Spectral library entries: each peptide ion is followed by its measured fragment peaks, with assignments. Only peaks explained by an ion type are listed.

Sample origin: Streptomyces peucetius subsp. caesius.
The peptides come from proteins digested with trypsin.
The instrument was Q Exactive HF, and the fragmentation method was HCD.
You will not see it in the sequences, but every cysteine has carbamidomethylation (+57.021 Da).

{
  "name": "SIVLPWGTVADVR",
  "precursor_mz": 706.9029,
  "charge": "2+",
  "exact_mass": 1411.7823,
  "MZ": [158.092, 159.091, 173.129, 175.120, 183.149, 185.165, 201.124, 211.144, 213.159, 256.143, 274.188, 282.180, 284.139, 300.192, 500.763, 660.365, 717.388, 903.463, 982.511, 983.498, 1000.521, 1113.602, 1212.661],
  "RelativeIntensity": [4, 5, 51, 11, 13, 5, 100, 9, 4, 7, 64, 4, 8, 64, 8, 4, 21, 12, 5, 4, 98, 8, 4],
  "annotation": ["y1-17", "immonium W", "a2", "y1", "int. LP-28", "int. IV-28", "b2", "int. LP", "int. IV", "int. PW-28", "y2", "b3-18", "int. PW", "b3", "y9^2", "y6", "y7", "y8", "y9-18", "y9-17", "y9", "y10", "y11"]
}
Estimated probability: 99%

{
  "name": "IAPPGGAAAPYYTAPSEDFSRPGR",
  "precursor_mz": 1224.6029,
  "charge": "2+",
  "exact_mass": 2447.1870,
  "MZ": [175.119, 252.135, 309.154, 329.193, 380.193, 425.216, 451.231, 485.294, 635.352, 702.369, 706.390, 719.395, 834.420, 871.918, 1035.483, 1084.021, 1111.552, 1123.537, 1124.031, 1130.521, 1132.546, 1147.550, 1168.062, 1168.554, 1215.609, 1218.573, 1230.629, 1301.643, 1319.646, 1724.781, 1725.797, 1729.784, 1742.817, 2120.023, 2149.955, 2167.000],
  "RelativeIntensity": [9, 8, 5, 42, 15, 8, 24, 5, 11, 9, 19, 63, 14, 12, 8, 7, 5, 20, 37, 11, 100, 12, 8, 14, 17, 7, 5, 5, 6, 7, 26, 6, 23, 13, 7, 8],
  "annotation": ["y1", "int. PPG", "int. PPGG", "y3", "int. PPGGA", "int. PGGAAA", "int. PPGGAA", "y4", "b8", "y6-17", "b9", "y6", "y7", "y15^2", "y20^2", "y21^2", "b12-18", "y22-18^2", "y22-17^2", "y10-17", "y22^2", "y10", "y23^2", "y23^2+i", "precursor-18^2", "y11", "b13", "b14", "y12", "y15-18", "y15-17", "b18", "y15", "b21", "y21-17", "y21"]
}
Estimated probability: 99%

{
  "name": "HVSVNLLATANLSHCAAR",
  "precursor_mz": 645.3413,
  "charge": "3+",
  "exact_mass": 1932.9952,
  "MZ": [158.093, 159.113, 175.119, 183.113, 187.109, 200.140, 201.125, 209.140, 228.135, 237.135, 301.152, 307.646, 317.194, 325.684, 341.219, 382.226, 414.236, 417.746, 459.266, 477.224, 500.239, 537.278, 614.285, 650.363, 701.315, 763.450, 814.403, 834.481, 928.446, 999.481, 1100.528, 1154.539, 1171.564, 1284.651, 1285.647],
  "RelativeIntensity": [10, 10, 52, 9, 10, 26, 7, 100, 17, 67, 37, 14, 12, 9, 11, 13, 18, 7, 10, 23, 7, 30, 25, 59, 53, 12, 17, 14, 40, 36, 43, 10, 54, 14, 14],
  "annotation": ["y1-17", "int. VS-28", "y1", "int. LS-18", "int. VS", "int. NL-28", "int. LS", "a2", "int. NL", "b2", "int. SVN", "y5^2", "y3", "b6^2", "int. NLL", "b7^2", "int. SVNL", "b8^2", "b9-18^2", "y4", "y9^2", "b5", "y5", "b6", "y6", "b7", "y7", "b8", "y8", "y9", "y10", "y11-17", "y11", "y12", "y12+i"]
}
Estimated probability: 99%

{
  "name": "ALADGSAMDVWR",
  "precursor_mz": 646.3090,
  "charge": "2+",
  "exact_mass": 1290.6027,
  "MZ": [104.053, 112.087, 141.066, 157.134, 158.093, 159.076, 159.091, 175.119, 185.129, 187.071, 244.093, 256.165, 344.172, 361.199, 460.265, 575.293, 706.333, 777.371, 864.400, 921.425, 1036.452, 1089.472, 1107.494],
  "RelativeIntensity": [5, 4, 10, 100, 3, 9, 3, 27, 62, 8, 7, 7, 5, 10, 25, 11, 19, 19, 13, 42, 27, 6, 34],
  "annotation": ["immonium M", "immonium R-17", "int. SA-18", "a2", "y1-17", "int. SA", "immonium W", "y1", "b2", "int. AD", "int. ADG", "b3", "y2-17", "y2", "y3", "y4", "y5", "y6", "y7", "y8", "y9", "y10-18", "y10"]
}
Estimated probability: 99%

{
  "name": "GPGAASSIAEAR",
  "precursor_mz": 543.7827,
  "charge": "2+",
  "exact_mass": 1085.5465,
  "MZ": [86.097, 112.087, 127.087, 155.081, 158.091, 175.118, 201.124, 212.103, 226.118, 246.157, 255.145, 283.140, 326.183, 354.175, 446.236, 559.316, 646.354, 733.383, 804.423, 875.456, 932.479],
  "RelativeIntensity": [24, 11, 86, 58, 14, 48, 10, 64, 15, 41, 50, 36, 26, 17, 14, 19, 38, 90, 100, 20, 56],
  "annotation": ["immonium L/I", "immonium R-17", "a2", "b2", "y1-17", "y1", "int. SI", "b3", "int. PGA", "y2", "a4", "b4", "a5", "b5", "y4", "y5", "y6", "y7", "y8", "y9", "y10"]
}
Estimated probability: 99%